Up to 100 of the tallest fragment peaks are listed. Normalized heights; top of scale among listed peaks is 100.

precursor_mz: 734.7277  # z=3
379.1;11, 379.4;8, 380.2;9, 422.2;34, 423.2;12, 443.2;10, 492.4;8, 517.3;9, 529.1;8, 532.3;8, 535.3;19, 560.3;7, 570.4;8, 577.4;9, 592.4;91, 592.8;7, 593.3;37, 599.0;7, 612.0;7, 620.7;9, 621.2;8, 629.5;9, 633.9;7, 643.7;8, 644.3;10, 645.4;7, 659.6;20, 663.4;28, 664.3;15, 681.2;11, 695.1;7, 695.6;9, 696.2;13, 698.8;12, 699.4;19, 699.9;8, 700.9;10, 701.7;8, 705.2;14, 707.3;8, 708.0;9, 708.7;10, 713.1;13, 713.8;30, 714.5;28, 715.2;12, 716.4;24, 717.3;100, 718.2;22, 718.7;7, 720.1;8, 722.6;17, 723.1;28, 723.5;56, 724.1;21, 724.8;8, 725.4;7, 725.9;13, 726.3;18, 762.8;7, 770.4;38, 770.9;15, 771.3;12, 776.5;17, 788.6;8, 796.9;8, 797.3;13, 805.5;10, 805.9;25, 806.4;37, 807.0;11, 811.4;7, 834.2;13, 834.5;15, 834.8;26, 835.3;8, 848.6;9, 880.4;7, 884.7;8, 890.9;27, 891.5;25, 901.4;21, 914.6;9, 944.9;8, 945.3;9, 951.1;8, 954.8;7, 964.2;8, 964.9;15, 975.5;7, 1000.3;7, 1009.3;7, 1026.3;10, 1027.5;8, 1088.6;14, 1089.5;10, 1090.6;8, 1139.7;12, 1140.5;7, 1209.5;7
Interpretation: ANESPLDSVLLTDALAGLFQK
Conf.: secure, 99%
Formula: C98H160N24O33
Mass error: +1.5 ppm
Cleavages seen: 8 of 20
Peaks accounted for: 592.4 -> y5 | 770.4 -> b15²⁺ | 806.4 -> b16²⁺ | 422.2 -> y3 | 713.8 -> b14²⁺ | 663.4 -> y6 | 535.3 -> y4 | 699.4 -> a7 | 776.5 -> y7 | 664.3 -> y6 isotope | 834.5 -> b17²⁺ | 423.2 -> y3 isotope | 1139.7 -> b11 | 517.3 -> y4-H2O | 570.4 -> b11²⁺ | 532.3 -> y10²⁺ | 1009.3 -> y19²⁺ | 695.1 -> y13²⁺ | 1140.5 -> b11 isotope | 612.0 -> b12-H2O²⁺

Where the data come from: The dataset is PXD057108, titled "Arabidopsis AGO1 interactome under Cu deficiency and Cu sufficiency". Organism of origin: Arabidopsis thaliana. Sample conditions: strain: Col-0; material: seedlings; time: 12 days growth; extract: Strep-Tactin affinity purification of TST-AGO1 complexes. Proteins were cut into peptides with trypsin. Peptides were fragmented with CID and the spectra were recorded on Orbitrap Fusion. Fragment tolerance: 0.5 m/z.